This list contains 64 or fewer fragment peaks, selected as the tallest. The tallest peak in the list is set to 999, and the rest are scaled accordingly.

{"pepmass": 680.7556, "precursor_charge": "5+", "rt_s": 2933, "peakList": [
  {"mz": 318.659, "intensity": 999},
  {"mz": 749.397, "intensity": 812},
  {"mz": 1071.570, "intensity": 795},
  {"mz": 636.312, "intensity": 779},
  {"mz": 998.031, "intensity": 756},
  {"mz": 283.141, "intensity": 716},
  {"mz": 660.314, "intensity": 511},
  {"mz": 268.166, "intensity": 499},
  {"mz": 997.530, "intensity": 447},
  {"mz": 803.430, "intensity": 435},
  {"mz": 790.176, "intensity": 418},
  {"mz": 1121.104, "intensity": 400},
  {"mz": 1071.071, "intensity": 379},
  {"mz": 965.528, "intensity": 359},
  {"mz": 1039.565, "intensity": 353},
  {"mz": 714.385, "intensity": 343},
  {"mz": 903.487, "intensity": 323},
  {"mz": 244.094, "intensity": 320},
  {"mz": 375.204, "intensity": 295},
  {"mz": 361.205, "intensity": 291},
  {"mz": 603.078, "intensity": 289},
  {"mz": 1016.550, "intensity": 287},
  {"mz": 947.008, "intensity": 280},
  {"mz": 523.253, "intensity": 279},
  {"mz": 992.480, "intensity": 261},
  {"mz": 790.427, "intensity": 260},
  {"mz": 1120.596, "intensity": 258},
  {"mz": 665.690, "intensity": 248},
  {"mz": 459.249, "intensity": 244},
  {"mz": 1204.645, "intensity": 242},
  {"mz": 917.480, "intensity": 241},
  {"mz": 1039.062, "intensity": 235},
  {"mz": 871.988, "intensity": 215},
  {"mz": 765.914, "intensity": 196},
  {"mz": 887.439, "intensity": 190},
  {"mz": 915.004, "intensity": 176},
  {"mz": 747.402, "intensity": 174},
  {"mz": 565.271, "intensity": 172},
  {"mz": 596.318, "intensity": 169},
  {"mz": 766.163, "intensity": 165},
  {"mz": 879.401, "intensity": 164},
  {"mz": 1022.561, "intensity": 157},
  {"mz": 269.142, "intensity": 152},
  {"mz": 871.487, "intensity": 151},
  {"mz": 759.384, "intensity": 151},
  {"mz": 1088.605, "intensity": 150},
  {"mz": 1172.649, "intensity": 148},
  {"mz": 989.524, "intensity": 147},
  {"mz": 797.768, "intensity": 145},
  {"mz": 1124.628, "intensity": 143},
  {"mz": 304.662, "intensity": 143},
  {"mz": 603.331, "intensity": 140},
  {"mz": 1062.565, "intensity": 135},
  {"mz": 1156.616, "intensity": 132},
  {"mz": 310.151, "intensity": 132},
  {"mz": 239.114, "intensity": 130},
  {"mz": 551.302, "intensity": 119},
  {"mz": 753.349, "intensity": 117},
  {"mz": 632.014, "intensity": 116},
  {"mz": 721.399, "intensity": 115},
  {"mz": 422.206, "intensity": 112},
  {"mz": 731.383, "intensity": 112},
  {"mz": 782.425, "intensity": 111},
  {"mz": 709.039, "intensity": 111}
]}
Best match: DGAPTGATHAIPAVFTSPIRPDIVQQVHTGM(ox)AK
Reliability: probable
Close rivals: none
Mods: oxidation on M31
Molecular formula: C149H239N43O46S
Calculated mass: 3398.7405 Da
Precursor mass error: +0.3 ppm
Matched intensity: 53%
Cleavages seen: 13 of 32
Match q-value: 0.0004
Residues whose order the peaks leave open: D1-A3, P4-A10, P12-A13, P18-Q25, G30-K33
Ions assigned:
244.094 b3
268.166 int PAV
310.151 int ATH
422.206 y4
523.253 y5
565.271 int PTGATH
596.318 y6-CH4SO
660.314 y6
714.385 y19^3
747.402 y20^3
759.384 y7
803.430 y22^3
871.487 y16-CH4SO^2
871.988 y16-CH4SO^2 isotope
879.401 b10
887.439 y8
903.487 y16^2
915.004 y17-CH4SO^2
947.008 y17^2
965.528 y18-CH4SO^2
992.480 b11
997.530 y18^2
998.031 y18^2 isotope
1039.062 y19-CH4SO^2
1039.565 y19-CH4SO^2 isotope
1071.071 y19^2
1071.570 y19^2 isotope
1088.605 y20-CH4SO^2
1120.596 y20^2
1121.104 y20^2 isotope
1172.649 y22-CH4SO^2
1204.645 y22^2

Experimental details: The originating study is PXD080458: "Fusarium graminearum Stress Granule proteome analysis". The sample under study is from Fusarium graminearum. Recorded for this sample: extract: stress granule-enriched fraction. Protein cleavage by trypsin. The mass spectrometer was Q Exactive.